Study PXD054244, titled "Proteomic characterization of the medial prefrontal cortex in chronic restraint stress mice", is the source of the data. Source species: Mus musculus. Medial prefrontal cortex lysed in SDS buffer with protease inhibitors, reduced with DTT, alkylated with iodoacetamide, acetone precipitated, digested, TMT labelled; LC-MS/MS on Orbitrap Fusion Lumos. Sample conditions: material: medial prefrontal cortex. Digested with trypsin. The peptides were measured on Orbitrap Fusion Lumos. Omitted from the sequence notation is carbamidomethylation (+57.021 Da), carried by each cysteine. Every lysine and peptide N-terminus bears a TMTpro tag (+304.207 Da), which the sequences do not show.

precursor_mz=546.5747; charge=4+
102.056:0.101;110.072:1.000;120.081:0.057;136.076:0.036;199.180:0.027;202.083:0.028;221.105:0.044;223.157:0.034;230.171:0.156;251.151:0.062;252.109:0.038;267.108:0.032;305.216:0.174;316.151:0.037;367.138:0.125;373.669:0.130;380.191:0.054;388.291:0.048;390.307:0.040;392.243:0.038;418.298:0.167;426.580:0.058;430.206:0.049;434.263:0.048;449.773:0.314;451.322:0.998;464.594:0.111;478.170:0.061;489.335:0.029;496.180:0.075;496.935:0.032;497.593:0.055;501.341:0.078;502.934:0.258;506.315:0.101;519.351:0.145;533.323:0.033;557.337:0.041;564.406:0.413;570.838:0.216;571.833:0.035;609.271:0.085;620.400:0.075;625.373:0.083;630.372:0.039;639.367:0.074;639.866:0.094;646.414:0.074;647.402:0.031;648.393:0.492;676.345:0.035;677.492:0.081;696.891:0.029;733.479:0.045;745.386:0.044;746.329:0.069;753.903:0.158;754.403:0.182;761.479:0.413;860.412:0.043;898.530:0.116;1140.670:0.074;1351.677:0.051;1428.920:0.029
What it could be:
#1 LTELHLEHNDLIK [confident, 99%]
PTMs: only the fixed ones
Calculated monoisotopic mass: 2182.2607 Da
Explained intensity: 80%
Backbone bonds with an ion: 12 of 12
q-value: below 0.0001
Protein match: Leucine-rich repeat transmembrane neuronal protein 1 (Lrrtm1, Q8K377)
Species: Mus musculus
Precursor neutral mass: 2182.270 Da
Order not shown by the fragments: none
Annotation: 110.072: imm. H, 451.322: y1, 648.393: b3, 564.406: y2, 761.479: b4, 449.773: b5²⁺, 502.934: b10³⁺, 570.838: b7²⁺, 754.403: b10²⁺ M+1, 305.216: intact tag, 418.298: b1, 753.903: b10²⁺, 519.351: b2, 367.138: internal-HND, 898.530: b5, 464.594: b9³⁺, 102.056: imm. E, 506.315: b6²⁺, 639.866: b8²⁺ M+1, 677.492: y3, 501.341: b2-H2O, 620.400: a3, 496.180: internal-EHND, 639.367: b8²⁺, 1140.670: b7, 251.151: internal-LH, 426.580: b8³⁺, 733.479: a4, 745.386: b10-NH3²⁺, 390.307: a1, 252.109: internal-HN, 223.157: internal-LH-CO, 267.108: internal-EH